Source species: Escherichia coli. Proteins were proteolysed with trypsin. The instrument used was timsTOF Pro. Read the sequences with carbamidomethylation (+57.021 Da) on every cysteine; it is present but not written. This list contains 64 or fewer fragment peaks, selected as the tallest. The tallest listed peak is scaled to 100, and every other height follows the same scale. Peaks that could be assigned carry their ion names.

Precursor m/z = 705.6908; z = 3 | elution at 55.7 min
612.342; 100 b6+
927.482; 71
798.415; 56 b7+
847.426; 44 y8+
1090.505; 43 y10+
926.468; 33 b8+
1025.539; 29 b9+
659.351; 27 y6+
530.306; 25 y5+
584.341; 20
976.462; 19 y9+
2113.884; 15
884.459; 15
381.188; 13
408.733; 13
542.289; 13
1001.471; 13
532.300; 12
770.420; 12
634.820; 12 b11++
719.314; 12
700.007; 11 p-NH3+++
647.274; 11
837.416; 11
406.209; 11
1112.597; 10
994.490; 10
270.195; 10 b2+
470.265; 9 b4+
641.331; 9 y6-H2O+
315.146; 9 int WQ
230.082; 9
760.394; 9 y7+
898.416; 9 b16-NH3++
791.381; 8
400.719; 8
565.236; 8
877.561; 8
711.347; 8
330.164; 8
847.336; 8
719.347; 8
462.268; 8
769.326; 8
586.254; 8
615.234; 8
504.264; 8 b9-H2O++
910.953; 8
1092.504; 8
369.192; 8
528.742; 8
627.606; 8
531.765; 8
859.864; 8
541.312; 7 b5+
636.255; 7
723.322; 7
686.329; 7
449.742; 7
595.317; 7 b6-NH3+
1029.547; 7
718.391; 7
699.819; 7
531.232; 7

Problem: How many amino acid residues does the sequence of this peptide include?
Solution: The peptide is 19 residues long.

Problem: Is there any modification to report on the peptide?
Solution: Modifications to report: none.

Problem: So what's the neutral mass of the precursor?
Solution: (m/z − 1.00728) × 3 = 2114.051 Da.

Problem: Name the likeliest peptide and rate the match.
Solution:
  RIAEAAWQVNESTENIGAR: 99%